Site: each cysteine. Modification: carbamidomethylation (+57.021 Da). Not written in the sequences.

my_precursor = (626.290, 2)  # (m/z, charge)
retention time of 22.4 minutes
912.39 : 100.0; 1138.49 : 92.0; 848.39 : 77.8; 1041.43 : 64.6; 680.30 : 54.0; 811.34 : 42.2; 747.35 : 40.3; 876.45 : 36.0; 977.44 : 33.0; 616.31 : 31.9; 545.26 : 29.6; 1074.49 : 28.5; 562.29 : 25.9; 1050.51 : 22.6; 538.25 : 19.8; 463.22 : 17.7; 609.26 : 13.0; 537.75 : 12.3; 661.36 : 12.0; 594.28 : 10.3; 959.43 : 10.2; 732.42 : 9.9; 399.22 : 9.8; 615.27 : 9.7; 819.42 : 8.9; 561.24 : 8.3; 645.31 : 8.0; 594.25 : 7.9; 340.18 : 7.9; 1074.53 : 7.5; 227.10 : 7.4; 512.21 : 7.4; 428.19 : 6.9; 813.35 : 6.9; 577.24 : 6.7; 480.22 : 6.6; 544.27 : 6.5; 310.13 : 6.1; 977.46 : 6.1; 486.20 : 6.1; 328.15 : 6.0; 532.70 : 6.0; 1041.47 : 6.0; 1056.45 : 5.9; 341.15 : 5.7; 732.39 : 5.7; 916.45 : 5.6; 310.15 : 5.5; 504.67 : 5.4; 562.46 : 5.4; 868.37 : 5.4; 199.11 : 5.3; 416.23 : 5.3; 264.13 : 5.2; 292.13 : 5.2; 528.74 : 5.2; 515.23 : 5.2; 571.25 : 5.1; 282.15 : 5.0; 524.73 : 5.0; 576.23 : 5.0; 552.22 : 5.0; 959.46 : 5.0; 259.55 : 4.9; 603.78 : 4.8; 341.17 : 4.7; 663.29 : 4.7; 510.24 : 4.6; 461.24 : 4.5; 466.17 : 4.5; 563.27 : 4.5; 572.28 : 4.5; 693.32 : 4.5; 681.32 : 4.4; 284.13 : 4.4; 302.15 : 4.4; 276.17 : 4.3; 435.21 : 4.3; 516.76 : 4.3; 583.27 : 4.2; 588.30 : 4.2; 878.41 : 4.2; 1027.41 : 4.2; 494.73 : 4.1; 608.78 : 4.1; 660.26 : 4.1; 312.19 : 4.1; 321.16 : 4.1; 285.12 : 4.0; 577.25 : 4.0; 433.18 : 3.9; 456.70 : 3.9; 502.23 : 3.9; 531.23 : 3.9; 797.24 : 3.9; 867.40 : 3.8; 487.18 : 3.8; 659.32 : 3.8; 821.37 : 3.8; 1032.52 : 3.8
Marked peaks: 276.17 -> y2 +TR, 480.22 -> y4 +M[Oxidation]G, 609.26 -> y5 +E, 680.30 -> y6 +A, 811.34 -> y7 +M, 912.39 -> y8 +T, 456.70 -> y8(2+), 1041.43 -> y9 +E, 1138.49 -> y10 +P, 340.18 -> b3 +IPE, 572.28 -> b5 +TM, 416.23 -> y4-CH4SO, 545.26 -> y5-CH4SO, 747.35 -> y7-CH4SO, 848.39 -> y8-CH4SO, 977.44 -> y9-CH4SO, 512.21 -> y9-H2O(2+), 1074.49 -> y10-CH4SO, 312.19 -> a3, 328.15 -> internal PET
Possible sequences:
1) IPETMAEM[Oxidation]GTR 99%
PTMs: oxidation on M8; Elemental formula: C50H86N14O19S2; Monoisotopic mass: 1250.5635 Da; Intensity explained: 52%; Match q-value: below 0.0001; Source protein: Vitellogenin 3, phosvitinless (vtg3, A0A8D0AVN1); Measured neutral mass: 1250.565 Da

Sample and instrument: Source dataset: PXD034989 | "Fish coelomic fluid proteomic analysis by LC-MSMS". Digestion enzyme: trypsin. Acquisition was done on timsTOF Pro.